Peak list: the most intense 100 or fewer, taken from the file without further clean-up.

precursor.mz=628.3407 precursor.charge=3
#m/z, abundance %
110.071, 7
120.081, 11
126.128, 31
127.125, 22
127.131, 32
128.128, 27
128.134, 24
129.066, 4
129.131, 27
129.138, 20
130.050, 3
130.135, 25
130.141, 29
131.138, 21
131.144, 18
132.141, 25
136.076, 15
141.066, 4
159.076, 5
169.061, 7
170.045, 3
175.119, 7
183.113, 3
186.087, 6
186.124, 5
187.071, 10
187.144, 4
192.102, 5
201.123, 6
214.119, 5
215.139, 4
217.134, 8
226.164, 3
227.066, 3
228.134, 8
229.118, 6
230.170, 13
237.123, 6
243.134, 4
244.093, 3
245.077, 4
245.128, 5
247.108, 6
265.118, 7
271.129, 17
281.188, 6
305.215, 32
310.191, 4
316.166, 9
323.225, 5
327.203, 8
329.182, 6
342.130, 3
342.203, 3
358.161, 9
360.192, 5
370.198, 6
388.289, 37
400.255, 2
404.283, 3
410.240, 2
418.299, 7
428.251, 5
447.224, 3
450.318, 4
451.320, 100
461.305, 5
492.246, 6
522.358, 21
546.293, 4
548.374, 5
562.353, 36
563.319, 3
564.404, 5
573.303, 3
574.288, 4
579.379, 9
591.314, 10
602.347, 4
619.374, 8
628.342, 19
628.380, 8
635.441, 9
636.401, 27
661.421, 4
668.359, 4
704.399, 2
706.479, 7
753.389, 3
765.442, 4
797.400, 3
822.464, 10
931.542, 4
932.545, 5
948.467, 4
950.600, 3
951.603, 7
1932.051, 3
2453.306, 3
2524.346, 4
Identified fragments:
451.320  y(1) +K(+304.21)
226.164  y(1)++
579.379  y(2) +Q
636.401  y(3) +G
765.442  y(4) +E
822.464  y(5) +G
265.118  b(2) +YT
492.246  b(4) +LN
591.314  b(5) +V
704.399  b(6) +L
948.467  b(8) +ED
562.353  y(2)-NH3
619.374  y(3)-NH3
310.191  y(3)-NH3++
247.108  b(2)-H2O
360.192  b(3)-H2O
573.303  b(5)-H2O
574.288  b(5)-NH3
237.123  a(2)
563.319  a(5)
628.342  prec+++
244.093  internal GEG
327.203  internal LNV
329.182  internal TLN
342.203  internal VLE
358.161  internal LED
428.251  internal TLNV
136.076  immonium Y
305.215  cleaved tag
126.128  reporter ion
127.125  reporter ion
127.131  reporter ion
128.128  reporter ion
128.134  reporter ion
129.131  reporter ion
129.138  reporter ion
130.135  reporter ion
130.141  reporter ion
131.138  reporter ion
131.144  reporter ion
132.141  reporter ion
Best match: YTLNVLEDLGEGQK(+304.21)
Chance of being right: 0.99
Formula: C77[13C]7H136N18[15N]2O28 | Mass error: -0.3 ppm | Matched intensity: 64% | Bonds covered: 10 of 13 | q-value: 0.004 | Organism: Mus musculus | Residues the ladder does not order: Y1-T2, L3-N4, E7-D8

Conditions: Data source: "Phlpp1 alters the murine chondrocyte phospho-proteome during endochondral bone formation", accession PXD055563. Sample origin: Mus musculus. Conditions of this sample: material: chondrocytes; extract: total protein (unenriched); fraction: 08. Proteins were digested with trypsin. Instrument for these spectra: Orbitrap Fusion Lumos.